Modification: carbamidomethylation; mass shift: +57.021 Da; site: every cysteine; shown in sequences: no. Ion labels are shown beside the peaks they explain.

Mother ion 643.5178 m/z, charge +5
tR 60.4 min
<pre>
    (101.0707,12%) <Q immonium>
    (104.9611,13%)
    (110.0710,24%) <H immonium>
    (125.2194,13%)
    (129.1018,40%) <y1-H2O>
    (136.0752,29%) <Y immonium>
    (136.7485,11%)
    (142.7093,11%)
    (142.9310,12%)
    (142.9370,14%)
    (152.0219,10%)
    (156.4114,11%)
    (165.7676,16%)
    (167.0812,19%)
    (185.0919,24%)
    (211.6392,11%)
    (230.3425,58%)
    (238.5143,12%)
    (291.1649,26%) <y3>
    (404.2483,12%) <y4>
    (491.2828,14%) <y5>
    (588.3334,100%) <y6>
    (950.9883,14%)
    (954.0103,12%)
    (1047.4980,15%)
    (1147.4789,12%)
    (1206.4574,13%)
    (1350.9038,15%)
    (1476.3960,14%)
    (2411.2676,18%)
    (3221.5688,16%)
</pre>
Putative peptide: KAAVSHWQQQSYLDSGIHSGATTTAPSLSGK (60%) or other (40%)

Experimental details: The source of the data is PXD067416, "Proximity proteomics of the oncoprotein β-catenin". Organism: Homo sapiens. Sample conditions: strain: HEK293T; material: cells, streptavidin pull-down of biotinylated proteins; treatment: biotin; dose: 500 µM biotin; time: 0.5 h biotin labelling; medium: DMEM with 10% fetal bovine serum. Digestion enzyme: trypsin. Fragmentation was carried out by HCD, with LTQ Orbitrap Velos as the instrument.